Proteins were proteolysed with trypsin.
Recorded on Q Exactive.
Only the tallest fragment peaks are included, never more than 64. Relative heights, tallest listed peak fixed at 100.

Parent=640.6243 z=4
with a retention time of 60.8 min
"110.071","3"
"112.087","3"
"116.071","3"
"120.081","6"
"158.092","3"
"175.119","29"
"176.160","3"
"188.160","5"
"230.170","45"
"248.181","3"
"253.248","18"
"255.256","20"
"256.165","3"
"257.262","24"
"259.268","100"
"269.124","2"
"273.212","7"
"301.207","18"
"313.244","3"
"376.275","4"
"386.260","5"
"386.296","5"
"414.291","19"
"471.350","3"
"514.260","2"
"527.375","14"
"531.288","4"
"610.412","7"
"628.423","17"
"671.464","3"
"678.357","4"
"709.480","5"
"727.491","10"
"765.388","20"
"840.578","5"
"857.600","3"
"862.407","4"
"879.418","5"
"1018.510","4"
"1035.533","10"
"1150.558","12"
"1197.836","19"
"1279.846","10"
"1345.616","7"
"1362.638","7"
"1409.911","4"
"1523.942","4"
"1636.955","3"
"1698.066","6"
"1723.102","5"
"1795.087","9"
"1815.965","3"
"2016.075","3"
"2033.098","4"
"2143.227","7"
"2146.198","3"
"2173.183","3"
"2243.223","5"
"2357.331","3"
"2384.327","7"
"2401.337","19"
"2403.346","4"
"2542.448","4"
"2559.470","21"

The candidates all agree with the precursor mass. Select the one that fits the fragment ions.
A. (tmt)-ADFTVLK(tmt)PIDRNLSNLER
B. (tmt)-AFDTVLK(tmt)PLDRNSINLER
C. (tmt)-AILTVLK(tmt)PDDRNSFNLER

Chosen: C ((tmt)-AILTVLK(tmt)PDDRNSFNLER). Totals of matched b and y ions: 4 for A, 4 for B and 19 for C.

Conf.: firm
Peak assignments:
112.087	imm(R-NH3)
120.081	imm(F)
158.092	y1-NH3
175.119	y1
230.170	whole tag
273.212	a1
301.207	b1
386.296	a2
414.291	b2
471.350	internal LK(tmt)
514.260	y4-NH3
527.375	b3
531.288	y4
610.412	b4-H2O
628.423	b4
671.464	internal TVLK(tmt)
678.357	y5
709.480	b5-H2O
727.491	b5
765.388	y6
840.578	b6
862.407	y7-NH3
1018.510	y8-NH3
1035.533	y8
1150.558	y9
1197.836	b7
1345.616	y11-NH3
1362.638	y11
1409.911	b9
1795.087	b12
1815.965	y13-NH3
2016.075	y15-NH3
2033.098	y15
2143.227	b15
2146.198	y16
2559.470	prec